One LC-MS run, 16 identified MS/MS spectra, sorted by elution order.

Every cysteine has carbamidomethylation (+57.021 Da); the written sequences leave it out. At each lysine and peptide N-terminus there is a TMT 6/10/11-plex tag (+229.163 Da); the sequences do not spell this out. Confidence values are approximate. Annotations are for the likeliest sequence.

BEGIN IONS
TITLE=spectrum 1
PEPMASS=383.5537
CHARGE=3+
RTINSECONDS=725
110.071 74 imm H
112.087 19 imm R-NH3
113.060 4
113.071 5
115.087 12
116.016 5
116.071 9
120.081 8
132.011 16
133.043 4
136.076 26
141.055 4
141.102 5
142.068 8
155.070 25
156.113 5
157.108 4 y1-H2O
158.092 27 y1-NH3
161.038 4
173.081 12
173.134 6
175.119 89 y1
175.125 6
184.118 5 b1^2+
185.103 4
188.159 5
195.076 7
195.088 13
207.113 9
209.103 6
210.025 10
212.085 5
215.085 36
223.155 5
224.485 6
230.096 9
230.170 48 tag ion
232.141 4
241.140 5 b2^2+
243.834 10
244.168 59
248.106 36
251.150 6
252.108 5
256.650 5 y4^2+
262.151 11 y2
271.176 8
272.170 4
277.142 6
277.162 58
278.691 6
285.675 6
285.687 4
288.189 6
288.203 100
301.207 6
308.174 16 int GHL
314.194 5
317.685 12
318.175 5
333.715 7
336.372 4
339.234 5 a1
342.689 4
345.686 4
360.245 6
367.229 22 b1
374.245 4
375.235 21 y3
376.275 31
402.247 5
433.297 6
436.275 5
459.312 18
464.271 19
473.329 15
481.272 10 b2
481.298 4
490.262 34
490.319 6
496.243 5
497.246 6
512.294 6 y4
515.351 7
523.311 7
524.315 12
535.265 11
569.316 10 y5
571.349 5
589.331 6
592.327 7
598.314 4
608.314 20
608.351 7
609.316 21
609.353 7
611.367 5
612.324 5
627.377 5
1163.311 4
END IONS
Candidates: {"HNVGHLSR": 0.99}
Precursor error: -1.8 ppm | Species: Mus musculus | Order not shown by the fragments: none

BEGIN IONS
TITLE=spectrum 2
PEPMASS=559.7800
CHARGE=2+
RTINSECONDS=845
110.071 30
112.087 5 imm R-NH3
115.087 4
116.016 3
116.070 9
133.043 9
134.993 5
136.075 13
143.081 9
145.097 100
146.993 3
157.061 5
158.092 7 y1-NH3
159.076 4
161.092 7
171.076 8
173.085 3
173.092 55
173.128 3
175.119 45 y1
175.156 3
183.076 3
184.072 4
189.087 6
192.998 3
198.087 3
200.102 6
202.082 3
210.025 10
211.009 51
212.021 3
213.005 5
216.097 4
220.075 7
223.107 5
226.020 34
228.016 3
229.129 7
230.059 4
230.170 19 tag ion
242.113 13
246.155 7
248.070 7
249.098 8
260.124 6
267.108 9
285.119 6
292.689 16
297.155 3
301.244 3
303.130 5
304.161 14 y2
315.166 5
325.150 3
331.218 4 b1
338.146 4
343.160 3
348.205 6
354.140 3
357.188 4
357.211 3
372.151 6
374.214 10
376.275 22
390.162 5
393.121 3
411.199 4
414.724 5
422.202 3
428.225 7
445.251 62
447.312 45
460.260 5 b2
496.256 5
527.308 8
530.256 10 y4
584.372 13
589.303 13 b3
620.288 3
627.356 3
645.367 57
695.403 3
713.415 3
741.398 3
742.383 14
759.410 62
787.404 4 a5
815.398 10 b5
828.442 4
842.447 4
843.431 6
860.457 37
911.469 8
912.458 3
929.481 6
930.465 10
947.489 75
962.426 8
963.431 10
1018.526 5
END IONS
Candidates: {"TEEPEER": 0.90}
Precursor error: +0.0 ppm | Species: Mus musculus | Order not shown by the fragments: P4-E5

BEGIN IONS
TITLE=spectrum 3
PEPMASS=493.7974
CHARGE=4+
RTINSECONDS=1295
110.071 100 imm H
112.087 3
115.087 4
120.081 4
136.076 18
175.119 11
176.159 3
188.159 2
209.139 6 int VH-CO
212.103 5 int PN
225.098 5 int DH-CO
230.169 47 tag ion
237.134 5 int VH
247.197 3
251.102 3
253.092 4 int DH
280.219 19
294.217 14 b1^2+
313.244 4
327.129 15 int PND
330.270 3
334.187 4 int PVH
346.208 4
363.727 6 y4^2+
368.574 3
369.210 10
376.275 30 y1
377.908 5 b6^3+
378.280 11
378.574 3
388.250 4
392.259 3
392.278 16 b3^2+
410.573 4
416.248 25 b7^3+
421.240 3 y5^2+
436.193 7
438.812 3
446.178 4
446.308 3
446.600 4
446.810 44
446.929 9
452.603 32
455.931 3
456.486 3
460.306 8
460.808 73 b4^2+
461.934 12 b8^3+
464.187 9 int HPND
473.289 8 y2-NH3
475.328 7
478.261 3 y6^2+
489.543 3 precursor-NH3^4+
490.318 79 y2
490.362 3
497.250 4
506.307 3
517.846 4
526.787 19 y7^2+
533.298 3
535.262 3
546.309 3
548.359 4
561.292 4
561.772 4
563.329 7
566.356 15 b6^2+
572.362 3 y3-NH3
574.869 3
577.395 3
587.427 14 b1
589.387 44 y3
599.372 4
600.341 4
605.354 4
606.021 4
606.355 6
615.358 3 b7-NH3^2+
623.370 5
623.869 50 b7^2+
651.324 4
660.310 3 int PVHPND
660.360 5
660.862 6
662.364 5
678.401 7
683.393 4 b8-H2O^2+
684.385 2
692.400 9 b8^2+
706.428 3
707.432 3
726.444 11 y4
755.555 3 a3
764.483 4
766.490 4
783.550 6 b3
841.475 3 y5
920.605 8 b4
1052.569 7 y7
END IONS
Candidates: {"KPVHPNDHVNK": 0.99}
Precursor error: -0.9 ppm | Species: Mus musculus | Order not shown by the fragments: P2-V3

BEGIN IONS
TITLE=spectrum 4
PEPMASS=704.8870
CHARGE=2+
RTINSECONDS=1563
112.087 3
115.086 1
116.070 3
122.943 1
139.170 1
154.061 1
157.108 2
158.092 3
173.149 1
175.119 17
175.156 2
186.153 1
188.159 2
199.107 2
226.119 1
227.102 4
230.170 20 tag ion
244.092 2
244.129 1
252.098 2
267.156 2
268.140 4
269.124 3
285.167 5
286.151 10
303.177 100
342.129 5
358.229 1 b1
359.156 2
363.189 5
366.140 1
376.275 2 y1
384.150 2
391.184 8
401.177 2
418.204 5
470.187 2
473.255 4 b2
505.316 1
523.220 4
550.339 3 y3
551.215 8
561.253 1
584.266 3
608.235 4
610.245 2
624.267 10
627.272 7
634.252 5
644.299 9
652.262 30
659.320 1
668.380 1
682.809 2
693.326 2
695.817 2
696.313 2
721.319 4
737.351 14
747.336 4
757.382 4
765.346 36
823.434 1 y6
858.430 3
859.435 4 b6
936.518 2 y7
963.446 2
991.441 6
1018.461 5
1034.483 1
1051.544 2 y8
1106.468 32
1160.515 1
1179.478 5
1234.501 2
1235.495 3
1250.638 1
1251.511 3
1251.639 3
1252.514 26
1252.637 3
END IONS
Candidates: {"QDLSADSSK": 0.90}
Precursor error: -1.2 ppm | Species: Mus musculus | Order not shown by the fragments: S4-D6

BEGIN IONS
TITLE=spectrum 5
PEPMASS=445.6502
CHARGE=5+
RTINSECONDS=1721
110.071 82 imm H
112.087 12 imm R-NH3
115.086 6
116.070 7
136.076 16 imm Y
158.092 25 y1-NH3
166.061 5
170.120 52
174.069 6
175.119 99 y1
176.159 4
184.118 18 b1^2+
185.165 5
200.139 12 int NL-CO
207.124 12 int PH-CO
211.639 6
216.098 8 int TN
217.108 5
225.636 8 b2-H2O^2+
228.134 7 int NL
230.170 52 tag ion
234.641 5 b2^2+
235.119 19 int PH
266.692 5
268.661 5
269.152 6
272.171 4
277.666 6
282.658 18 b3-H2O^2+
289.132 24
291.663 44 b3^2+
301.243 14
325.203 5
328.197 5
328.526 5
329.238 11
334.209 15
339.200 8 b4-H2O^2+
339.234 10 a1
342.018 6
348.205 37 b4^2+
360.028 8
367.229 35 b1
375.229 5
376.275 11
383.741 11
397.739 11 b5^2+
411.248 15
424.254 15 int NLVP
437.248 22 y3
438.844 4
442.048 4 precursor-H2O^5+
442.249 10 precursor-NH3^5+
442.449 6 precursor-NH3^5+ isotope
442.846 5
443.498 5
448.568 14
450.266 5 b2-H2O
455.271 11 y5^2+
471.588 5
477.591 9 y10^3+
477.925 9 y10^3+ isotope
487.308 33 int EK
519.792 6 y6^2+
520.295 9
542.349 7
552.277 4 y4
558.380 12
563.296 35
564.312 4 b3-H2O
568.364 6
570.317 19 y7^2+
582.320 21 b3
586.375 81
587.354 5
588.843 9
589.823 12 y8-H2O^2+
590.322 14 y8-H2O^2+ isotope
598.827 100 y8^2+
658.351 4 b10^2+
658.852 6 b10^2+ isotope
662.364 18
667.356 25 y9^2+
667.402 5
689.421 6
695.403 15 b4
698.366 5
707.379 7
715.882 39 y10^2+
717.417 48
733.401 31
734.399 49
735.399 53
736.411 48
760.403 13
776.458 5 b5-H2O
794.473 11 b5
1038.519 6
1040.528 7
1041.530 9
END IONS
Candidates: {"HTNLVPHGTEKDVYR": 0.99}
Precursor error: -0.9 ppm | Species: Mus musculus | Order not shown by the fragments: V13-Y14

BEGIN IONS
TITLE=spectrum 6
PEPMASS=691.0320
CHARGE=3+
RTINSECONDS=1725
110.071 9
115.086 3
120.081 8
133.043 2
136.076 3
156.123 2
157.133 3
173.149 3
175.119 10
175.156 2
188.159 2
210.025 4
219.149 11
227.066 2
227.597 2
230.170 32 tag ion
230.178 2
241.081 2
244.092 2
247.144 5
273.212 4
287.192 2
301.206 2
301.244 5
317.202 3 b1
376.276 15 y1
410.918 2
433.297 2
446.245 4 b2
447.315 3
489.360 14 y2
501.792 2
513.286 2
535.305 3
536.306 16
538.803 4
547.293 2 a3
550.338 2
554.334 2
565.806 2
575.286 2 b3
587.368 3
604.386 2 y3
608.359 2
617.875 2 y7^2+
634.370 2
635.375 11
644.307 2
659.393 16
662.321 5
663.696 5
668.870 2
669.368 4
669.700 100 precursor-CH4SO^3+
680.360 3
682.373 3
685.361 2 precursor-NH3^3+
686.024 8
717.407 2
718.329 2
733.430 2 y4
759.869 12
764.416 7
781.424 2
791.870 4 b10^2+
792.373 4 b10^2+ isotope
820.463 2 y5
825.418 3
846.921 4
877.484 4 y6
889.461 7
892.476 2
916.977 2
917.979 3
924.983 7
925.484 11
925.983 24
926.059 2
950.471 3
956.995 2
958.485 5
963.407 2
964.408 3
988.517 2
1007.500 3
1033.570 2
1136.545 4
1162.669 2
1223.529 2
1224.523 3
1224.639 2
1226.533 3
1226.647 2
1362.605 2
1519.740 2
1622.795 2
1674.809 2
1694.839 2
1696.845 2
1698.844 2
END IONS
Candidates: {"SEEDM(ox)KGSEDLK": 0.90}
Precursor error: -0.9 ppm | Species: Mus musculus | Order not shown by the fragments: D4-M5

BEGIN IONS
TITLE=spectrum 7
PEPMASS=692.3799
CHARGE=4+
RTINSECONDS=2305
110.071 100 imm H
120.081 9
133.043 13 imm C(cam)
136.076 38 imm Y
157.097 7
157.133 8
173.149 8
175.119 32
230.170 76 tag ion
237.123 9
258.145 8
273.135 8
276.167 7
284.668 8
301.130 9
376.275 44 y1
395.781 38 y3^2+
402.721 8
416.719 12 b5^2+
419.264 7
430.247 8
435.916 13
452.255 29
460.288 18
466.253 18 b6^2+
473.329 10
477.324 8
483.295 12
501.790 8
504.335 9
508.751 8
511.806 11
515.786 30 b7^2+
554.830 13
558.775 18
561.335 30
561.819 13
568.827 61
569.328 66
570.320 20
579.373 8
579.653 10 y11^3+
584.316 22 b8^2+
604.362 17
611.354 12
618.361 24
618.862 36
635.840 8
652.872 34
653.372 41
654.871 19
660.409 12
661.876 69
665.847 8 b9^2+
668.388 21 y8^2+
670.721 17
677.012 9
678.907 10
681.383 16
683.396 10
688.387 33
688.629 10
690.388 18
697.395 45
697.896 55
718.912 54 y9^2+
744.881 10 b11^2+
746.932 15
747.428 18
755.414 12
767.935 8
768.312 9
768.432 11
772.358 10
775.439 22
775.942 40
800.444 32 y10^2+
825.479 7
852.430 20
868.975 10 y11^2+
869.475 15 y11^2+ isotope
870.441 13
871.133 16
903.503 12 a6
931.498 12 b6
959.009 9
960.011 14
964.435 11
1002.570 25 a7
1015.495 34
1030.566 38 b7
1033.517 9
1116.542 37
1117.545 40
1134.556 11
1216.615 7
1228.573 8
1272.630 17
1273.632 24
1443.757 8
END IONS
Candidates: {"RGQTCVVHYTGMLEDGKK": 0.99}
Precursor error: -0.7 ppm | Species: Mus musculus | Order not shown by the fragments: R1-C5, M12-D15, G16-K17

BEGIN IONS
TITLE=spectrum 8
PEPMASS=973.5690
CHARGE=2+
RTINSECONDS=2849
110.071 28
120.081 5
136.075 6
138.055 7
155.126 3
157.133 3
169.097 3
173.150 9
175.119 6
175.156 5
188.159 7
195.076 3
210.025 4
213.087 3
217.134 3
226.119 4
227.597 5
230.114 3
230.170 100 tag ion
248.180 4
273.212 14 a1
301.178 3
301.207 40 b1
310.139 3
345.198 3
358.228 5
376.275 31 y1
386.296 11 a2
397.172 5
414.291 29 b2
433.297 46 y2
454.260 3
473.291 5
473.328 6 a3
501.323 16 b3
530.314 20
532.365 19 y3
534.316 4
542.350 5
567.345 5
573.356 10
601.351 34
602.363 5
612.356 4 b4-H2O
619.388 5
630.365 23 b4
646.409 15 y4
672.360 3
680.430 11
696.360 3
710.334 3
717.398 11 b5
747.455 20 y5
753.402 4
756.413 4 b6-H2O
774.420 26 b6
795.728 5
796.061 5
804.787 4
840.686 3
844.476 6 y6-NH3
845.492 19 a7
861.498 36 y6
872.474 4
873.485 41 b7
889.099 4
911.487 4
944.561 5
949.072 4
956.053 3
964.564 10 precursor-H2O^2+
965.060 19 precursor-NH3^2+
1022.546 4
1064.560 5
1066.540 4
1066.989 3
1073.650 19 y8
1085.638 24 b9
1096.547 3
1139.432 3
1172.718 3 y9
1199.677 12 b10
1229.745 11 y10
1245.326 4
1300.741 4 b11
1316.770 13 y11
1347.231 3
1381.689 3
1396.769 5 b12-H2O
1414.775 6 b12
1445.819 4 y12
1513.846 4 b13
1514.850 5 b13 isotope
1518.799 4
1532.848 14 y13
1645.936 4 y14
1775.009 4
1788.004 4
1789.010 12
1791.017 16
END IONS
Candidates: {"AISESGVVINTNVGK": 0.99}
Precursor error: -0.8 ppm | Species: Mus musculus | Order not shown by the fragments: V8-I9

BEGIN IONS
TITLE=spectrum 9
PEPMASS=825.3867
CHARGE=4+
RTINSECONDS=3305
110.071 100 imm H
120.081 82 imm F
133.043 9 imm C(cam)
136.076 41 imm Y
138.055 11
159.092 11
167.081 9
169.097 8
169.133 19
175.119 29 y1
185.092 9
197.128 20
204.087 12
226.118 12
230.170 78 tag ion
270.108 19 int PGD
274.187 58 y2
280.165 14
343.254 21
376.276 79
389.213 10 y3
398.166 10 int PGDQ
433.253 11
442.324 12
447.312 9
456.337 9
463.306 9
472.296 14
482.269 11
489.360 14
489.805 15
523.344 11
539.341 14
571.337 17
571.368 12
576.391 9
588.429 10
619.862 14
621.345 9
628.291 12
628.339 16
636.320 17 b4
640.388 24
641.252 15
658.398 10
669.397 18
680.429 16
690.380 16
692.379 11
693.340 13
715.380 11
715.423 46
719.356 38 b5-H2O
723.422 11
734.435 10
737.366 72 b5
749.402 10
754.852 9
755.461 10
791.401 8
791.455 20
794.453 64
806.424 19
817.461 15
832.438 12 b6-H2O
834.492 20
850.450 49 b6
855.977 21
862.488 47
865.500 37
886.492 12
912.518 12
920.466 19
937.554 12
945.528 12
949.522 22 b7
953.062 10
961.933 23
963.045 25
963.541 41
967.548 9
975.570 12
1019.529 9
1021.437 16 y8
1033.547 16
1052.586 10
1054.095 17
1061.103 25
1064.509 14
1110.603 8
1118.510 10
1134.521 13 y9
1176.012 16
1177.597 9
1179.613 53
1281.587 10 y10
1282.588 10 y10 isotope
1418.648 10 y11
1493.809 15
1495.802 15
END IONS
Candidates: {"YDGATIVPGDQGADYQHFIQQCTDDVR": 0.90}
Precursor error: -0.7 ppm | Species: Mus musculus | Order not shown by the fragments: Y1-A4, P8-Q16, Q20-D24

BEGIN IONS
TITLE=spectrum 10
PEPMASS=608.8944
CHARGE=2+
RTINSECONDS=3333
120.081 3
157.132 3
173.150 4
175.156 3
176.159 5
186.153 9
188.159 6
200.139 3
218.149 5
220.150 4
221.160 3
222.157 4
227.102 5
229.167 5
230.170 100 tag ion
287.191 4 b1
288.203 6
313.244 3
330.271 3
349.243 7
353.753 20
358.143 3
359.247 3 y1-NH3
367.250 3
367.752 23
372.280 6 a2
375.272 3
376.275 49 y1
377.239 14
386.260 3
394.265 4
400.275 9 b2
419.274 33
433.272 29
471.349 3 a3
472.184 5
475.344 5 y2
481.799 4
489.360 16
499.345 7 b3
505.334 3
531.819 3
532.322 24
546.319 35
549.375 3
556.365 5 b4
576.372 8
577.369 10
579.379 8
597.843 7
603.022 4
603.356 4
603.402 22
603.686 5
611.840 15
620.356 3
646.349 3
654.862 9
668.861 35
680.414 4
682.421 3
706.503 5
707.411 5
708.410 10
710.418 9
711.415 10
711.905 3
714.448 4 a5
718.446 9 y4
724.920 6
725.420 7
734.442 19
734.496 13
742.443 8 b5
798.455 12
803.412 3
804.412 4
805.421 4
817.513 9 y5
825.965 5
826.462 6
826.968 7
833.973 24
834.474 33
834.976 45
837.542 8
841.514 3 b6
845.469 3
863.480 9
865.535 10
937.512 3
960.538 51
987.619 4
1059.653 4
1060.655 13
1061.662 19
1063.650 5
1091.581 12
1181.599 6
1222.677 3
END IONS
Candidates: {"GLVGWVK": 0.90}
Precursor error: -0.2 ppm | Species: Mus musculus | Order not shown by the fragments: none
Apparently also in the isolation window: FKMPEMNIK [z=3] - y2 489.360, y3 603.402, y4 734.442, b2 734.496, y5 863.480, b3 865.535, y6 960.538, y7 1091.581, b6 1222.677

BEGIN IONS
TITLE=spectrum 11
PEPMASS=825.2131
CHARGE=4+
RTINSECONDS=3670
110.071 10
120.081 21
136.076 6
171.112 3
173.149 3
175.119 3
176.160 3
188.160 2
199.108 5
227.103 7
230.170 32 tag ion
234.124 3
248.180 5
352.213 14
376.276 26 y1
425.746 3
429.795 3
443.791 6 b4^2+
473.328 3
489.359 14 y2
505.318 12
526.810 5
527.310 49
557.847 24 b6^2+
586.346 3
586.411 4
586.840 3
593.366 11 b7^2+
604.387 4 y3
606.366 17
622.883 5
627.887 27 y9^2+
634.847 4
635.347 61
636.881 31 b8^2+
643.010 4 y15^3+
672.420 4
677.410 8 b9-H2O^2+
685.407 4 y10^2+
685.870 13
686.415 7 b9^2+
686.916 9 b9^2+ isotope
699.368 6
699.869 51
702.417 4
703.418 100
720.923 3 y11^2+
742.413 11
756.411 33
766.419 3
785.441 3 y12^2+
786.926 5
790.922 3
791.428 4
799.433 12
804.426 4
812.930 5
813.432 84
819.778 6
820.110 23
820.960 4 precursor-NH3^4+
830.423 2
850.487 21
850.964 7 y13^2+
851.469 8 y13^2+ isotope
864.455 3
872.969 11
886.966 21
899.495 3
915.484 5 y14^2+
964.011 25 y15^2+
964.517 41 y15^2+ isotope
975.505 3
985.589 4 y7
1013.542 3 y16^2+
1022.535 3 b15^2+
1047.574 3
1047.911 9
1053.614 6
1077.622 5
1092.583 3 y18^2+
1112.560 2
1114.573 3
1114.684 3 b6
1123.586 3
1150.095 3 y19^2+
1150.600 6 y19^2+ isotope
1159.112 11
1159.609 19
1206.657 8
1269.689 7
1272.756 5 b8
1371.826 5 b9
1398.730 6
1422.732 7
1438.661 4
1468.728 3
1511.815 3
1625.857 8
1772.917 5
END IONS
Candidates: {"LKGEIDASVPEMEADLRGPQVDIK": 0.99}
Precursor error: -0.8 ppm | Species: Mus musculus | Order not shown by the fragments: L1-E4, L16-R17, G18-V21

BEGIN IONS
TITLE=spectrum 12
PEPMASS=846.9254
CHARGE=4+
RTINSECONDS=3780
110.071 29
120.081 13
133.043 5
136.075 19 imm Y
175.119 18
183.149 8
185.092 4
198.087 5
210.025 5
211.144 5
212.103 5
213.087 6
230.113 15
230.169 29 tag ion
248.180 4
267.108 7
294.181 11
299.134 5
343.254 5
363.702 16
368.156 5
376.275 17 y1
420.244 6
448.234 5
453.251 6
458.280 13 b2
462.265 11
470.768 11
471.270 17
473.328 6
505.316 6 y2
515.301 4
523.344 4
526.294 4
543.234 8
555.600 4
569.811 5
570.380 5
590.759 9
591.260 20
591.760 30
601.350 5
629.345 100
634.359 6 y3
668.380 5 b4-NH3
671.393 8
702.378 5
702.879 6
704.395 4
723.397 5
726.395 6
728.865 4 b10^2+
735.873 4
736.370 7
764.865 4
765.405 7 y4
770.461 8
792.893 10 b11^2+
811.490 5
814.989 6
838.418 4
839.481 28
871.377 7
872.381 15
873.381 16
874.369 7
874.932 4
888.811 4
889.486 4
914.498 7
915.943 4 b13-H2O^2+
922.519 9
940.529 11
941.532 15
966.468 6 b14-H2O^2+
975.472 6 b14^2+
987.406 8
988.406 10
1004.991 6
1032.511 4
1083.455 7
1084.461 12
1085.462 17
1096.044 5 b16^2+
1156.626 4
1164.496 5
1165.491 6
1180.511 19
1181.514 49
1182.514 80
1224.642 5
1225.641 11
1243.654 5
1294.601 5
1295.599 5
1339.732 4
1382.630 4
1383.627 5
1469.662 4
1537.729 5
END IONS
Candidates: {"DLNLERDNQEQYTTIQIANMMEEK": 0.90}
Precursor error: -0.5 ppm | Order not shown by the fragments: D1-L2, N3-E10, Y12-T14, I15-Q16, I17-M20
Apparently also in the isolation window: LDGNPLTQSSLPPDMYECLR [z=3] - y1 175.119, y3 448.234, b3 515.301, b4 629.345, b5 726.395, b6 839.481, y6 871.377, b7 940.529, y8 1083.455, y9 1180.511

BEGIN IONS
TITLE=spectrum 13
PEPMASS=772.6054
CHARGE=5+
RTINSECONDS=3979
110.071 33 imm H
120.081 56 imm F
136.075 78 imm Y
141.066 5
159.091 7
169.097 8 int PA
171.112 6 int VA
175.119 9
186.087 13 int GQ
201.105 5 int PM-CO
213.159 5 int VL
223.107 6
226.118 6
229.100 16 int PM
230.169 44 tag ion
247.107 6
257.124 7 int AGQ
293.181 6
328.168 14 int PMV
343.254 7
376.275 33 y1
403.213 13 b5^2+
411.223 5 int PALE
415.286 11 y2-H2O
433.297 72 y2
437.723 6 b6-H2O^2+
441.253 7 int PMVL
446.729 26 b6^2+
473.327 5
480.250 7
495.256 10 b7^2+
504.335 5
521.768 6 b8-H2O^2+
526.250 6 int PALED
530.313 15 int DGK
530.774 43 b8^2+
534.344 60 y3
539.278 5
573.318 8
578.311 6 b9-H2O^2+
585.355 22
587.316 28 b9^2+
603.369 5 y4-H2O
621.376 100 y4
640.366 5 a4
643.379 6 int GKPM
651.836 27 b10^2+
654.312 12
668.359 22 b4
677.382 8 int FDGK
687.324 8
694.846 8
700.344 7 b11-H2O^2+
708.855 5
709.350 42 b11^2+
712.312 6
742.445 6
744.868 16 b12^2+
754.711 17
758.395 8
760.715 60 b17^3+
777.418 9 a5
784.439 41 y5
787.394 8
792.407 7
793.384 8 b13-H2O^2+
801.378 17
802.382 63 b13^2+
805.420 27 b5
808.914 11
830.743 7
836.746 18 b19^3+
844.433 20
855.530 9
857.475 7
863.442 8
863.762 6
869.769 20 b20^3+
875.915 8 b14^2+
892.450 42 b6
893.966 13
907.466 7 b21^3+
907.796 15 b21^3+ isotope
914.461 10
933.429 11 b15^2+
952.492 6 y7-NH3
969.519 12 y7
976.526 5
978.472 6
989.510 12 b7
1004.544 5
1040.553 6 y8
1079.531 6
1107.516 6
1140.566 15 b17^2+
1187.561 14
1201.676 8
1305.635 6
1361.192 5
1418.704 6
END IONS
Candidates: {"FGSFHSPALEDADFDGKPMVLVAGQYSTGK": 0.99}
Precursor error: -0.0 ppm | Species: Mus musculus | Order not shown by the fragments: F1-F4, G16-K17, P18-M19, G24-Q25

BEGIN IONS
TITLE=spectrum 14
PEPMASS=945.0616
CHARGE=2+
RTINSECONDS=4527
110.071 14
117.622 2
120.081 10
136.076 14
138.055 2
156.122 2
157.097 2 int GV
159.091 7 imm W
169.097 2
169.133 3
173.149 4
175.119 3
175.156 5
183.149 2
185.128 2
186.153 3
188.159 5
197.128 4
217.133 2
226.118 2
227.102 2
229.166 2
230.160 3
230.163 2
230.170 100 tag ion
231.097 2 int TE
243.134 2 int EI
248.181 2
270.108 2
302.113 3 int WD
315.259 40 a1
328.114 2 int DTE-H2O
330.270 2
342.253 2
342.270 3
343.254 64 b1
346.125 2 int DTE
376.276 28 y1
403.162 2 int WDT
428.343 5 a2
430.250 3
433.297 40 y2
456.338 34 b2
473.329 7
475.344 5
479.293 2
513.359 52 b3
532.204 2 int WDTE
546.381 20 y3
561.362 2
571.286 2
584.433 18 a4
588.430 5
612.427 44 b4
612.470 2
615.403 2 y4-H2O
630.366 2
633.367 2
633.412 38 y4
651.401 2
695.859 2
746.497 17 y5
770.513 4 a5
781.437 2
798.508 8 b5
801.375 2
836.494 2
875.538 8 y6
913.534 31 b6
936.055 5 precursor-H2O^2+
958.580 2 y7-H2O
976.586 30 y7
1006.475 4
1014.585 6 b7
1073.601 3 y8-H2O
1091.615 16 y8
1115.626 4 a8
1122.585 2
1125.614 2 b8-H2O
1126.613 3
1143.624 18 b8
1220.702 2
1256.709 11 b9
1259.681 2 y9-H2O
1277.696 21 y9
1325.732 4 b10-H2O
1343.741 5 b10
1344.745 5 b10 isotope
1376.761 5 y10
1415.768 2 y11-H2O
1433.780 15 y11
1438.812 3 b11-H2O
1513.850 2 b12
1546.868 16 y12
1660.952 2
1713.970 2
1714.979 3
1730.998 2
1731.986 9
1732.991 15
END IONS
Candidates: {"ILGVWDTEISLGK": 0.99}
Precursor error: +0.6 ppm | Species: Mus musculus | Order not shown by the fragments: none

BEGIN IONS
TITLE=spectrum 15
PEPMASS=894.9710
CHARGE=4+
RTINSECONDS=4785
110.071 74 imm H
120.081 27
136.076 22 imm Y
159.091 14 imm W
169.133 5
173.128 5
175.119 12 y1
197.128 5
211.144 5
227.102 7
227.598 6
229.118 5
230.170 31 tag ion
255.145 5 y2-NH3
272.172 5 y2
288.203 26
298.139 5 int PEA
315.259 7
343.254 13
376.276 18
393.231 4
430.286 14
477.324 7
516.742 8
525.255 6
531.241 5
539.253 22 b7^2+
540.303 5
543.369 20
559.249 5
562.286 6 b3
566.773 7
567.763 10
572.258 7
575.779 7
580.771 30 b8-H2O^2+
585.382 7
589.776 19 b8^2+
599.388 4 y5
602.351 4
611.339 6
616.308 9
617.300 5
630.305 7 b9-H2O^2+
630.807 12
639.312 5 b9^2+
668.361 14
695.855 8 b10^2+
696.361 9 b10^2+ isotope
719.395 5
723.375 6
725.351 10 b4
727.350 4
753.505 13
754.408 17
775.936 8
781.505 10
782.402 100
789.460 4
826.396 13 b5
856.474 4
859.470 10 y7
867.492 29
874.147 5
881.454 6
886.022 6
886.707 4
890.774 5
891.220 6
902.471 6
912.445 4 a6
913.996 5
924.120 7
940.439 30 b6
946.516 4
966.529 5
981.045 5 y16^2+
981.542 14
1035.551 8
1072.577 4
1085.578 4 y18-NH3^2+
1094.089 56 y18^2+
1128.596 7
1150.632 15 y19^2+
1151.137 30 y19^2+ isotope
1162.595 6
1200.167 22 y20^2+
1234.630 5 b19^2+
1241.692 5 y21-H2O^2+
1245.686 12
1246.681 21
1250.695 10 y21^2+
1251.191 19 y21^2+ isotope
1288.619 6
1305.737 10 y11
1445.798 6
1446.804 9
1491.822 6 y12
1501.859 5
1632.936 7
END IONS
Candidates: {"TCAYTNHTVLPEALERWPVHLMETLLPR": 0.99}
Precursor error: -1.0 ppm | Species: Mus musculus | Order not shown by the fragments: T1-A3, P11-E12, A13-R16, P18-V19, H20-L21, M22-E23, T24-L26

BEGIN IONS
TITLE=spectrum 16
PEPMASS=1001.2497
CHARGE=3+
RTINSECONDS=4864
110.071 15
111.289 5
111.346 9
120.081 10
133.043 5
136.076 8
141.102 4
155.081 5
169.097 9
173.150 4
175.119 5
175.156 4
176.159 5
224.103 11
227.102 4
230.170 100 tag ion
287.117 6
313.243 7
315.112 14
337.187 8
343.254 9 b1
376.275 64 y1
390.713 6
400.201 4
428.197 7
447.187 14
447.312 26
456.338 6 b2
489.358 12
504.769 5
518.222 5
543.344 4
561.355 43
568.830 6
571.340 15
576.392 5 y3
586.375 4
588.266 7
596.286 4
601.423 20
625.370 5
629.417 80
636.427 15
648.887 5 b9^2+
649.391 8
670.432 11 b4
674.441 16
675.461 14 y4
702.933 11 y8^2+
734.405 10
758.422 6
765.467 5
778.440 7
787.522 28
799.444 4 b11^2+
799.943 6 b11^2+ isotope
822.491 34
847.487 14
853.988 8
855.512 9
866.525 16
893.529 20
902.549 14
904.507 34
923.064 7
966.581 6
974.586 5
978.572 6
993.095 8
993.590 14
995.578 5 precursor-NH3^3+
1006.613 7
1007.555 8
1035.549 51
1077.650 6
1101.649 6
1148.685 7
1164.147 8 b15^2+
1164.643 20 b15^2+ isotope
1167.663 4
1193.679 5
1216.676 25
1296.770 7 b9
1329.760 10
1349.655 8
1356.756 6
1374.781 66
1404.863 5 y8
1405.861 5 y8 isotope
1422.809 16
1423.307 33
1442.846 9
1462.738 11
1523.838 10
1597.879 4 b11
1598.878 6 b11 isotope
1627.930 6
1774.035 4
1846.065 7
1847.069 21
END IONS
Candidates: {"ILVDLERLDWDKAWDVTVK": 0.90}
Precursor error: +0.5 ppm | Species: Mus musculus | Order not shown by the fragments: V3-D4, L5-D9, W10-D11, K12-D15, T17-V18

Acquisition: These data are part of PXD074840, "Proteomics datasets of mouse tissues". The specimen is from Mus musculus. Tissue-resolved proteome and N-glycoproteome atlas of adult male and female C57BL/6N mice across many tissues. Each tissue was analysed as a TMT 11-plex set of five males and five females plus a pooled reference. Experimental condition: strain: C57BL/6N; sex: male and female mixed in TMT set. Protein cleavage by trypsin. Mass spectrometer Orbitrap Exploris 240, fragmentation HCD.